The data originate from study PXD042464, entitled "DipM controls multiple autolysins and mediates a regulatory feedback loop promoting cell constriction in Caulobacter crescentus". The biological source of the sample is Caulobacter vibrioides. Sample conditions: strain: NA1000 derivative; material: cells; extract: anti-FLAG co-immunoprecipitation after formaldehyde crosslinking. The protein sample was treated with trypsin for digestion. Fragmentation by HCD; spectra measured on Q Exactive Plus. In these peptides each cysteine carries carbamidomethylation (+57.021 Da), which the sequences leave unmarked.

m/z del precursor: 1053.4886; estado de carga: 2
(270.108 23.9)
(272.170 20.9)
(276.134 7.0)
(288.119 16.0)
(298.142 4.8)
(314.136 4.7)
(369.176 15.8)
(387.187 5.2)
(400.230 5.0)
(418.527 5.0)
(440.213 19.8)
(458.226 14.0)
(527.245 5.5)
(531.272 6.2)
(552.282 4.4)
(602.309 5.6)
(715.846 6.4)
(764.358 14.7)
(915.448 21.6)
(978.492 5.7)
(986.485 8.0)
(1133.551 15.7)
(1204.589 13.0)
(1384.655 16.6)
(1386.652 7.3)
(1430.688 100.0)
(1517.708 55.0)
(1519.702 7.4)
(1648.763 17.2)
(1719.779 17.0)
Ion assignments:
272.170  y2
400.230  y4
531.272  y5
602.309  y6
915.448  y9
986.485  y10
1133.551  y11
1204.589  y12
1430.688  y14
715.846  y14(2+)
1517.708  y15
1648.763  y16
1719.779  y17
288.119  b3
387.187  b4
458.226  b5
270.108  b3-18
369.176  b4-18
440.213  b5-18
276.134  internal FAG
298.142  internal PEA
314.136  internal SPE
Suggested sequence: DATVAMSPEAFAGQQAMGAPR - very high, 99%
Formula: C88H140N26O30S2 | Monoisotopic mass: 2104.9670 Da | Share of listed intensity explained: 86% | Backbone bonds with an ion: 13 of 20 | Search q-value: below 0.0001 | Taxon: Caulobacter vibrioides